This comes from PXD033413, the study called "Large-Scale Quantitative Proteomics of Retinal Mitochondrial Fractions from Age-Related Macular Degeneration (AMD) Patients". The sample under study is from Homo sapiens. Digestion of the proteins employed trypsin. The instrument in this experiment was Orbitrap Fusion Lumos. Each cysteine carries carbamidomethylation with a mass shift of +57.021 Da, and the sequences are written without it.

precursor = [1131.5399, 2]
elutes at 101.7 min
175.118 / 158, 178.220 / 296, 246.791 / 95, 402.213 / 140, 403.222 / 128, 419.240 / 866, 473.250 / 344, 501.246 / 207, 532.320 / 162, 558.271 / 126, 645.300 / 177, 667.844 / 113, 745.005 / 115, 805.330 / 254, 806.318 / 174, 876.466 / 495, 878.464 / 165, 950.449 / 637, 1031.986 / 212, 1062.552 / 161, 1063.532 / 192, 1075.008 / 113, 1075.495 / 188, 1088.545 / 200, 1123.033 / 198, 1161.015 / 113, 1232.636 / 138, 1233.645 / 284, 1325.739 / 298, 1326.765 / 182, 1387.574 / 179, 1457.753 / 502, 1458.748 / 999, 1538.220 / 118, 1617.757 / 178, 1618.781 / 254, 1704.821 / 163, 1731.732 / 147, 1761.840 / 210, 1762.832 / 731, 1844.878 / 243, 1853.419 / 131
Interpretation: ISYHGSCPQGLADSAWIPFR (99%)
Protein's organism: Homo sapiens; Precursor neutral mass: 2261.065 Da; Order not shown by the fragments: S2-H4, P8-Q9, G10-L11, A12-D13, S14-W16, P18-F19
Labelled peaks: y1 at 175.12, y3-NH3 at 402.21, y3 at 419.24, a4 at 473.25, b4 at 501.25, y4 at 532.32, b5 at 558.27, b6 at 645.30, b7 at 805.33, y7 at 876.47, y9 at 1062.55, y19++ at 1075.01, parent-NH3++ at 1123.03, y11 at 1232.64, y13 at 1457.75, y14 at 1617.76, y15 at 1704.82, y16 at 1761.84